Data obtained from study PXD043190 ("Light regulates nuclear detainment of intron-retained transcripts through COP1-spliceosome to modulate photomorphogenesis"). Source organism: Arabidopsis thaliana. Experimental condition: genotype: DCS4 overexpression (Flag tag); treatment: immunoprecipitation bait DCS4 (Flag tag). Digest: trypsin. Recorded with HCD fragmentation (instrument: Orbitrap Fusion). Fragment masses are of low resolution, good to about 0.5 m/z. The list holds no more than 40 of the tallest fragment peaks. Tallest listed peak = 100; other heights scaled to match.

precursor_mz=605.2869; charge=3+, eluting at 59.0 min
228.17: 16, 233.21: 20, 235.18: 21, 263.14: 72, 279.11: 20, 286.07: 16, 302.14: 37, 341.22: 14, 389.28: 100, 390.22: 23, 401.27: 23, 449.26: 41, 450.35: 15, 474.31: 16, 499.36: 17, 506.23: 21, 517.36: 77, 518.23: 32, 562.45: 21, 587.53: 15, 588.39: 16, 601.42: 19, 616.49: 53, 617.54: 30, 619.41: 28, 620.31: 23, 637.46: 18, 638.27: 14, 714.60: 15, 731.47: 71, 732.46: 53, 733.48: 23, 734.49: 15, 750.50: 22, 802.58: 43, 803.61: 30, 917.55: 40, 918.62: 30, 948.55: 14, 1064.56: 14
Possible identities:
  YDSTLGIFDADVKPSGE - 0.99
Modifications: none; Chemical formula: C80H120N18O30; Monoisotopic mass: 1812.8418 Da; Precursor error: -1.6 ppm; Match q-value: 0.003; Observed mass: 1812.839 Da; Peptide ends: one end was not made by the enzyme; Order not shown by the fragments: Y1-D2, S3-G6, P14-E17
Ion assignments: 389.28 y4, 517.36 y5 +K, 616.49 y6 +V, 731.47 y7 +D, 802.58 y8 +A, 917.55 y9 +D, 1064.56 y10 +F, 279.11 b2 +YD, 637.46 b6, 750.50 b7 +I, 499.36 y5-H2O, 562.45 b5-H2O, 619.41 b6-H2O, 449.26 b8++ or b4-H2O, 390.22 y4 isotope, 518.23 y5 isotope, 918.62 y9 isotope